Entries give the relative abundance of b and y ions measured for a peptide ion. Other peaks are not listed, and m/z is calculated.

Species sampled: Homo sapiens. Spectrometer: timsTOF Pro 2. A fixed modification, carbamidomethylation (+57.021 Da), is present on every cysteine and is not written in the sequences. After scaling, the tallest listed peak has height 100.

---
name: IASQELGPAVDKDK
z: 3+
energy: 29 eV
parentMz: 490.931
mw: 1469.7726
mz: [386.714,390.235,400.219,471.766,505.262,529.262,536.288,600.317,604.330,605.327,642.346,643.833,675.367,679.352,699.367,772.420,829.441,867.457,942.525,1071.568]
intensity: [78,62,37,38,60,44,83,48,38,35,93,64,33,51,98,98,100,41,31,15]
label: ["y7++","y3","b4","y9++","y4","b5","y10++","y11++","y5","b12++","b6","y12++","y6","y13++","b7","y7","y8","b9","y9","y10"]

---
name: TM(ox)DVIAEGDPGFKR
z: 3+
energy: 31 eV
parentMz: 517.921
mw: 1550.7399
mz: [249.090,302.682,364.117,450.282,453.227,463.186,488.746,507.304,545.288,576.270,604.357,652.336,776.405,905.448,976.485,1089.569]
intensity: [30,60,54,68,53,47,54,23,64,42,100,52,50,73,27,34]
label: ["b2","y5++","b3","y3","y8++","b4","y9++","y4","y10++","b5","y5","y12++","y7","y8","y9","y10"]

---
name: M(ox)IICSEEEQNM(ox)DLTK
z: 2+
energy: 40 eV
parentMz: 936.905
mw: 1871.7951
mz: [261.127,374.211,737.350,865.408,879.359,994.451,1008.401,1123.494,1136.460,1252.536,1339.568,1499.599,1612.683]
intensity: [82,67,53,65,64,100,17,41,31,25,49,53,28]
label: ["b2","b3","y6","y7","b7","y8","b8","y9","b9","y10","y11","y12","y13"]

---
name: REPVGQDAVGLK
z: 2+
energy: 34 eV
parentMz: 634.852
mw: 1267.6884
mz: [317.218,383.204,482.272,487.324,539.294,602.351,667.352,782.379,853.416,952.485,1009.506,1122.590]
intensity: [87,68,49,84,59,85,26,82,41,36,100,54]
label: ["y3","b3","b4","y5","b5","y6","b6","b7","b8","b9","b10","b11"]

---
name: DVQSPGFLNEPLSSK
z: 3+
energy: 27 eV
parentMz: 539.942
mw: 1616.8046
mz: [321.177,343.161,430.193,434.261,444.245,531.314,584.267,594.817,638.333,660.356,731.336,774.399,844.420,887.483,1034.552,1091.573]
intensity: [57,99,98,56,57,97,41,90,45,59,44,100,31,18,20,37]
label: ["y3","b3","b4","y4","y8++","y5","b6","y11++","y12++","y6","b7","y7","b8","y8","y9","y10"]

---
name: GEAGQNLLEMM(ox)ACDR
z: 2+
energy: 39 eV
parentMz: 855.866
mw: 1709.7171
mz: [443.188,450.177,521.214,557.231,668.249,670.315,783.400,799.290,912.442,928.332,1041.416,1043.483,1154.500,1268.543,1421.586]
intensity: [91,69,61,100,49,66,63,69,54,70,47,19,47,32,33]
label: ["b5","y3","y4","b6","y5","b7","b8","y6","b9","y7","y8","b10","y9","y10","b13"]

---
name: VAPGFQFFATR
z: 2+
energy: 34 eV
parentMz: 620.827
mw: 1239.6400
mz: [276.167,347.204,494.272,641.341,769.399,916.468,973.489,1070.542]
intensity: [63,69,28,82,100,75,54,50]
label: ["y2","y3","y4","y5","y6","y7","y8","y9"]

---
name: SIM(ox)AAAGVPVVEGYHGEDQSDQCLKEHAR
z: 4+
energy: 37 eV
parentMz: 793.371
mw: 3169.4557
mz: [201.123,348.159,383.215,419.196,490.233,512.258,521.267,561.270,618.292,640.353,717.360,743.839,749.872,753.437,836.871,913.467,913.481,1041.526,1079.964,1129.498,1179.032,1227.559]
intensity: [5,52,99,80,95,45,82,100,6,48,54,63,63,64,81,31,70,35,52,53,70,99]
label: ["b2","b3","y3","b4","b5","y4","y8++","b6","b7","y5","b8","y12++","b15++","y6","y14++","y7","b10","y8","y18++","y19++","y20++","y21++"]

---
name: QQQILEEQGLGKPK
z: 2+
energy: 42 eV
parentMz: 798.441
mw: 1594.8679
mz: [244.166,257.124,372.261,385.183,429.282,498.267,542.366,599.388,611.351,727.446,740.394,856.489,869.436,985.531,1054.516,1098.615,1211.699,1339.758]
intensity: [62,56,51,48,57,40,46,50,27,60,15,43,38,100,31,45,22,48]
label: ["y2","b2","y3","b3","y4","b4","y5","y6","b5","y7","b6","y8","b7","y9","b9","y10","y11","y12"]